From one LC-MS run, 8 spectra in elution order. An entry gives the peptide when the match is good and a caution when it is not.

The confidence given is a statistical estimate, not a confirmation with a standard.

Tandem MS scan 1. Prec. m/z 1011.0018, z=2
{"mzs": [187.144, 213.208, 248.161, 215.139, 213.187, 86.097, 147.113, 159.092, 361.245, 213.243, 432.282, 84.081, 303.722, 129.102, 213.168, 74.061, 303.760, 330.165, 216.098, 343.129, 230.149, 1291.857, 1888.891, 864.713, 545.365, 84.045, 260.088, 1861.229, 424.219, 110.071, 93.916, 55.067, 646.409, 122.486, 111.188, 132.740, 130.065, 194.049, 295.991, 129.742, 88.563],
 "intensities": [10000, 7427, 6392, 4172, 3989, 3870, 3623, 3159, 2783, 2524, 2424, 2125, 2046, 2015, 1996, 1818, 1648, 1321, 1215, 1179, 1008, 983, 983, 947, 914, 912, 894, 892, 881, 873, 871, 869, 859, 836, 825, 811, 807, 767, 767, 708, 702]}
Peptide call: TLDGSWSAQYEHTLAITK (confidence 0.90)
Calculated mass: 2019.9902 Da
From protein: Methionine aminopeptidase (map, A0A3F3GYI9)
Ion assignments:
187.144	a2
248.161	y2
215.139	b2
86.097	imm(L/I)
147.113	y1
159.092	imm(W)
361.245	y3
432.282	y4
84.081	imm(K-NH3)
129.102	y1-H2O
74.061	a1
330.165	b3
230.149	y2-H2O
545.365	y5
84.045	imm(E-H2O)
260.088	int DGS
110.071	imm(H)
646.409	y6

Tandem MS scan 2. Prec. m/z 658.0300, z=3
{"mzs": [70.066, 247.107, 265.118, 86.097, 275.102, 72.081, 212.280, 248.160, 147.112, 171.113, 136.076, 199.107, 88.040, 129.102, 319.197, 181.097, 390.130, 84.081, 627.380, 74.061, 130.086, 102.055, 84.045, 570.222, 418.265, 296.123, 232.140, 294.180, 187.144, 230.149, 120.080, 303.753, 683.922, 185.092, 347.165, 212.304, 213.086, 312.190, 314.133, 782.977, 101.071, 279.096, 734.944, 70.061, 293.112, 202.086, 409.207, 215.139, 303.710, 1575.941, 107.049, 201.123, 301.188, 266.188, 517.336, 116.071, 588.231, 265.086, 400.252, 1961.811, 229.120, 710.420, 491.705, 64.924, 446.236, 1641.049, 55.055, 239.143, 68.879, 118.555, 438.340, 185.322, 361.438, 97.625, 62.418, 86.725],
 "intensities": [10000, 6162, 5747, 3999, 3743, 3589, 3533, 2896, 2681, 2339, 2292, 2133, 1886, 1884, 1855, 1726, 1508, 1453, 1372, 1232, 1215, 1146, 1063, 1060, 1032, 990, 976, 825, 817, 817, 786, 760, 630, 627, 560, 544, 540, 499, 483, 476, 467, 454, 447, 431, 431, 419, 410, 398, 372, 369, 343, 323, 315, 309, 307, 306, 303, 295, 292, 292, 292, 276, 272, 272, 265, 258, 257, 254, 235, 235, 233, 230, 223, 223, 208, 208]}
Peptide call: EYDPTILERPQIVVATK (confidence 0.99)
Calculated mass: 1971.0677 Da
Ion assignments:
70.066	imm(P)
265.118	a2
86.097	imm(L/I)
275.102	b2-H2O
72.081	imm(V)
248.160	y2
147.112	y1
171.113	int VA
136.076	imm(Y)
199.107	int PT
88.040	imm(D)
129.102	y1-H2O
319.197	y3
181.097	int PT-H2O
390.130	b3-H2O
84.081	imm(K-NH3)
627.380	y11(2+)
74.061	y1(2+)
130.086	y1-NH3
102.055	a1
84.045	imm(E-H2O)
418.265	y4
296.123	int DPT-H2O
294.180	int PTI-H2O
187.144	int TI-CO
230.149	y2-H2O
683.922	y12(2+)
185.092	int DP-CO
213.086	int DP
312.190	int PTI
314.133	int DPT
782.977	y14(2+)
101.071	imm(Q)
279.096	int YD
293.112	b2
215.139	int TI
201.123	y4-NH3(2+)
301.188	y3-H2O
517.336	y5
116.071	y2-NH3(2+)
588.231	b5-H2O
400.252	y4-H2O
710.420	int PTILER

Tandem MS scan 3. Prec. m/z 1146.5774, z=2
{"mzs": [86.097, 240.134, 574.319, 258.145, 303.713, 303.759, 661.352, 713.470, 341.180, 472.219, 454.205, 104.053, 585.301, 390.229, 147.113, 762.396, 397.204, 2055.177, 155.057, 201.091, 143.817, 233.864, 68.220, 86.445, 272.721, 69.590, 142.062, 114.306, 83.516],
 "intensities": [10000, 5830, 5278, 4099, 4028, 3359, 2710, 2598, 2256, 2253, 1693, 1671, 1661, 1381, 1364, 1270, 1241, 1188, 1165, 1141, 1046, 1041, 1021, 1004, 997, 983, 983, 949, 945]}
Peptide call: GSIMTLGDNALTQVETSPSGSVK (confidence 0.90)
Calculated mass: 2291.1315 Da
From protein: Protein RecA (recA, A0A3F3H6V3)
Ion assignments:
86.097	imm(L/I)
240.134	b3-H2O
574.319	y6
258.145	b3
661.352	y7
472.219	b5-H2O
104.053	imm(M)
585.301	b6-H2O
147.113	y1
762.396	y8

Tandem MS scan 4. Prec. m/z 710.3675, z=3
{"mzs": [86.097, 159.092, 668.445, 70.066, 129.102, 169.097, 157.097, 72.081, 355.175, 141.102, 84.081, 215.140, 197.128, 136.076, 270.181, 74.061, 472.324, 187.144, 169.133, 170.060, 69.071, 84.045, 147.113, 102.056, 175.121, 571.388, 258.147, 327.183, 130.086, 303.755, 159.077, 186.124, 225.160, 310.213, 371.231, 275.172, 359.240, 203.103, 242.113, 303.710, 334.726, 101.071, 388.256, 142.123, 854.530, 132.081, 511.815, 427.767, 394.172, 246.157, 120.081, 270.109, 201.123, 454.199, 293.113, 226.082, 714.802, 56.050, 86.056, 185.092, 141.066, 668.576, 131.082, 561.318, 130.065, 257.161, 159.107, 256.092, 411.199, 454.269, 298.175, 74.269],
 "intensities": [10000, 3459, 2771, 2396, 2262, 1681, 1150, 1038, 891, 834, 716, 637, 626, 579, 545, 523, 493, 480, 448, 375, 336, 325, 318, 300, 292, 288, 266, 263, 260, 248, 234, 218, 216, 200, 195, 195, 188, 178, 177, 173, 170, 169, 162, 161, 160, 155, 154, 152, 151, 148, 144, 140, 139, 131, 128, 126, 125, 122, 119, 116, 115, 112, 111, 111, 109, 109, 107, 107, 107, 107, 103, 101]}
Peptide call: ENGKYEDGTIPAWPVIIAR (confidence 0.90)
Calculated mass: 2128.0953 Da
From protein: Phosphoketolase (FTRO_0080320, A0A3F3H105)
Ion assignments:
86.097	imm(L/I)
159.092	imm(W)
668.445	y6
70.066	imm(P)
169.097	int PA
72.081	imm(V)
355.175	int PAW
141.102	int PA-CO
84.081	imm(K-NH3)
215.140	int TI
197.128	int PV
136.076	imm(Y)
74.061	imm(T)
472.324	y4
187.144	int TI-CO
169.133	int PV-CO
84.045	imm(E-H2O)
102.056	a1
175.121	y1
571.388	y5
159.077	int GT
186.124	int GK
310.213	int PVI
359.240	y3
334.726	y6(2+)
854.530	y7
511.815	y9(2+)
427.767	y7(2+)
246.157	y2
293.113	int YE
226.082	b2-H2O
141.066	int GT-H2O
131.082	int GT-CO
411.199	b4-H2O

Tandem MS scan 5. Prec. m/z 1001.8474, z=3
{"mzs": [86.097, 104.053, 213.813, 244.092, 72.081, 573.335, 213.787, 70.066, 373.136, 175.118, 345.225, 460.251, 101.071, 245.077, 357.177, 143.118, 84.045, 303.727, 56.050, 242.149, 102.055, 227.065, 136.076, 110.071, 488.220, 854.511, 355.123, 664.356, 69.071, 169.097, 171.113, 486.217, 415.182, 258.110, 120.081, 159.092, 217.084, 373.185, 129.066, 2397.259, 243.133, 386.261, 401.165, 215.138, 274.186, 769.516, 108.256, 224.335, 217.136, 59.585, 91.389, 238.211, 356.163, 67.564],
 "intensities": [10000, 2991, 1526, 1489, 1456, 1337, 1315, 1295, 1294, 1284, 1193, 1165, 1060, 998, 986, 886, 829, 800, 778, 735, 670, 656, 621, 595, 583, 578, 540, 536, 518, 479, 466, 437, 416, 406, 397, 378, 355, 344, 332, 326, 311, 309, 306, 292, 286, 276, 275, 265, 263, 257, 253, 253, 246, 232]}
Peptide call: AIWHGVVGAEMIQDELGIDDPAILDAVR (confidence 0.90)
Calculated mass: 3002.5172 Da
From protein: bis(5'-nucleosyl)-tetraphosphatase (symmetrical) (FTRO_0060270, A0A3F3H090)
Ion assignments:
86.097	imm(L/I)
104.053	imm(M)
244.092	int QD
72.081	imm(V)
573.335	y5
70.066	imm(P)
373.136	int QDE
175.118	y1
345.225	y3
460.251	y4
101.071	imm(Q)
245.077	int DE
357.177	int IQD
143.118	int LG-CO
84.045	imm(E-H2O)
242.149	int IQ
102.055	imm(E)
227.065	int DE-H2O
110.071	imm(H)
488.220	int MIQD
854.511	y8
355.123	int QDE-H2O
664.356	b6
169.097	int PA
171.113	int LG
486.217	int IQDE
415.182	int DELG
258.110	int GAE
159.092	imm(W)
129.066	int GA
243.133	int EL
401.165	int GIDD
215.138	int EL-CO
274.186	y2

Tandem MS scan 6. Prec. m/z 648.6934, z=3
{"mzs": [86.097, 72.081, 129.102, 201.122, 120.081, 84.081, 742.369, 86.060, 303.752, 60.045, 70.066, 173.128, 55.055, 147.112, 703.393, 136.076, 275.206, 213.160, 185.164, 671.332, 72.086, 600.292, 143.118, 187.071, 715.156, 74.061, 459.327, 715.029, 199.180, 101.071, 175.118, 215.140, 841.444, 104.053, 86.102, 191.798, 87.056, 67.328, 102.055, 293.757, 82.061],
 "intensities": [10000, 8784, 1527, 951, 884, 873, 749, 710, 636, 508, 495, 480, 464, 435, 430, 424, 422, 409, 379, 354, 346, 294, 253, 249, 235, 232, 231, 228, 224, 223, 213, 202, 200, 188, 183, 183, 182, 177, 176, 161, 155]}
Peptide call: DADKAVAAVLSSIEDALKK (confidence 0.99)
Calculated mass: 1943.0575 Da
From protein: DNA-binding protein HU (FTRO_0011000, A0A3F3H072)
Ion assignments:
86.097	imm(L/I)
72.081	imm(V)
129.102	y1-H2O
201.122	int LS
84.081	imm(K-NH3)
742.369	b8
60.045	imm(S)
173.128	int LS-CO
147.112	y1
703.393	y6
275.206	y2
213.160	int VL
185.164	int VL-CO
671.332	b7
600.292	b6
187.071	b2
74.061	y1(2+)
459.327	y4
841.444	b9
102.055	imm(E)

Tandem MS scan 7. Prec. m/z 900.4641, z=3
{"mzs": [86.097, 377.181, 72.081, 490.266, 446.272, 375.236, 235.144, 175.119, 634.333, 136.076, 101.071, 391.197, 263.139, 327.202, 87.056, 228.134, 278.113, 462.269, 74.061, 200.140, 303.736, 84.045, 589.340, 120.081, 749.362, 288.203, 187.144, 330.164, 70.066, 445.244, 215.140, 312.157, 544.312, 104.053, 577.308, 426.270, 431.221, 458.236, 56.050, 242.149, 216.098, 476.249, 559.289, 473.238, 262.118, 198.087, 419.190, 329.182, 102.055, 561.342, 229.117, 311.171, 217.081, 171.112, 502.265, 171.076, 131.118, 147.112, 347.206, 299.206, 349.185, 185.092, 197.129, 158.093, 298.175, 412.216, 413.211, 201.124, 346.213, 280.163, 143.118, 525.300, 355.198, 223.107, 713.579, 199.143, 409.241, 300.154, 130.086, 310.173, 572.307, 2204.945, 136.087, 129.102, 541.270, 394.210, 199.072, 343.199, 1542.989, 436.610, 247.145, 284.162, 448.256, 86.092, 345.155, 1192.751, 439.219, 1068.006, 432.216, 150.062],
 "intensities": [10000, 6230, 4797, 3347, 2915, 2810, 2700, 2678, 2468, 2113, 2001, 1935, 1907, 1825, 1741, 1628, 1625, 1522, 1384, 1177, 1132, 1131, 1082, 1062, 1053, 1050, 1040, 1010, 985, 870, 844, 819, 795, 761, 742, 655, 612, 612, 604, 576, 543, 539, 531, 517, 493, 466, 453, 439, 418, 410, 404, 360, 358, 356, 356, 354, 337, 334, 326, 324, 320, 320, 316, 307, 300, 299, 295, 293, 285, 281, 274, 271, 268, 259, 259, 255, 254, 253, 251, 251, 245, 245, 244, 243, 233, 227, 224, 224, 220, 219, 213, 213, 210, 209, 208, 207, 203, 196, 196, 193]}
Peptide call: VYNLVFGGLTTLDTLQSQDGMASLR (confidence 0.99)
Calculated mass: 2698.3636 Da
From protein: ribonucleoside-diphosphate reductase (nrdF, A0A3F3HC31)
Ion assignments:
86.097	imm(L/I)
377.181	b3
72.081	imm(V)
490.266	b4
446.272	y4
375.236	y3
235.144	a2
175.119	y1
634.333	y6
136.076	imm(Y)
101.071	imm(Q)
391.197	int YNL
263.139	b2
327.202	int NLV
87.056	imm(N)
228.134	int NL
278.113	int YN
462.269	a4
74.061	imm(T)
200.140	int NL-CO
84.045	imm(Q-NH3)
589.340	b5
120.081	imm(F)
749.362	y7
288.203	y2
187.144	int LT-CO
330.164	int TLD
215.140	int LT
312.157	int TLD-H2O
104.053	imm(M)
577.308	y5
242.149	int LQ
216.098	int QS
473.238	b4-NH3
262.118	int FGG
198.087	int QS-H2O
329.182	int LQS
561.342	a5
229.117	int LD
311.171	int LQS-H2O
217.081	int DT
171.112	int GL
349.185	a3
197.129	int LT-H2O
158.093	y1-NH3
201.124	int SL
143.118	int GL-CO
572.307	b5-NH3
199.072	int DT-H2O
343.199	int TLQ
247.145	int VF
439.219	y8(2+)

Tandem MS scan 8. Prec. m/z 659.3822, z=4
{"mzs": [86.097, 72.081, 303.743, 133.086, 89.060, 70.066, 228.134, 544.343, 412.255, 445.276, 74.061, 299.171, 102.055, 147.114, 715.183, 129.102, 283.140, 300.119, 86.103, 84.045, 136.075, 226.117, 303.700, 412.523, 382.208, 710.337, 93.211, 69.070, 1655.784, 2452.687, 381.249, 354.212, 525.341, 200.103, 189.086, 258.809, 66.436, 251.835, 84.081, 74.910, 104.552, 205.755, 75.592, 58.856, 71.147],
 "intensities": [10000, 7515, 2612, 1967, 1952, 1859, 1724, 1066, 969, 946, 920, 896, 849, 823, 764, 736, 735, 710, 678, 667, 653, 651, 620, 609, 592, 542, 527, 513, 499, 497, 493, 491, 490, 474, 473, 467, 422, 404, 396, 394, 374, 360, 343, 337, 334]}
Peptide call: INIAILTVPQGVAQEITDTLVAAGVK (confidence 0.60)
Ion assignments:
86.097	imm(L/I)
72.081	imm(V)
70.066	imm(P)
228.134	b2
544.343	y6
412.255	b4
445.276	y5
74.061	y1(2+)
299.171	int NIA
102.055	imm(E)
147.114	y1
129.102	y1-H2O
283.140	int PQG
84.045	imm(E-H2O)
226.117	int PQ
382.208	int VPQG
525.341	b5
200.103	int AQ
84.081	imm(K-NH3)

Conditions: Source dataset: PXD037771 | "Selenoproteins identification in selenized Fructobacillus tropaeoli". Organism: Fructobacillus tropaeoli. Proteins were digested with trypsin. Acquisition details: instrument Q Exactive HF, fragmentation HCD.